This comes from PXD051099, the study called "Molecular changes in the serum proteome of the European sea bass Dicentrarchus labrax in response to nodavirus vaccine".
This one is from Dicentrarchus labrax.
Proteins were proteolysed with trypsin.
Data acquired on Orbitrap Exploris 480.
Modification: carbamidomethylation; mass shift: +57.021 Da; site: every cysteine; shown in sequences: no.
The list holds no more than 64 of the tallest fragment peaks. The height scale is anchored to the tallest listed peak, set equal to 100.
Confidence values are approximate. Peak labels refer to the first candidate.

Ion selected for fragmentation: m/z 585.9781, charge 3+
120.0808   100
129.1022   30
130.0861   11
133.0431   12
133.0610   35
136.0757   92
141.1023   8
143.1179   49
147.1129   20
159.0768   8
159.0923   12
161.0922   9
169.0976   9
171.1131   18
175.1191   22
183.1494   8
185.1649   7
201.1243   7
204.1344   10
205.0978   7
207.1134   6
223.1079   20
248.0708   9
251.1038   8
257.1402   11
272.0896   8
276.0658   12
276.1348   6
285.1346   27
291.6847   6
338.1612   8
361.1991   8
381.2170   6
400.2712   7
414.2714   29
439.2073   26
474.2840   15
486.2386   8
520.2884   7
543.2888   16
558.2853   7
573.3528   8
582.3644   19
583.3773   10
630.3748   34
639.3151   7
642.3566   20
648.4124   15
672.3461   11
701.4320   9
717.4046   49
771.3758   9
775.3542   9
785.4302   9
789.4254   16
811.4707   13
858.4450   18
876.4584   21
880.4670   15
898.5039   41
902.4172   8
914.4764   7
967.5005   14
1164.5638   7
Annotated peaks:
m/z 175.1191: y1 +R
m/z 361.1991: y2 +W
m/z 474.2840: y3 +L
m/z 573.3528: y4 +V
m/z 630.3748: y5 +G
m/z 717.4046: y6 +S
m/z 880.4670: y7 +Y
m/z 967.5005: y8 +S
m/z 543.2888: b5
m/z 642.3566: b6 +V
m/z 789.4254: b7 +F
m/z 876.4584: b8 +S
m/z 858.4450: b8-H2O
m/z 223.1079: int SY-CO
m/z 251.1038: int SY
m/z 120.0808: F immonium
m/z 136.0757: Y immonium
m/z 159.0923: W immonium
ID: LTRGDVFSYSGVLWR, probability 99%
Molecular formula: C81H122N22O22
Theoretical neutral mass: 1754.9104 Da
Share of listed intensity explained: 45%
Bond coverage: 10 of 14
Source protein: ferroxidase (f5, A0A8C4P120)
Position in protein: 947-961
Species: Dicentrarchus labrax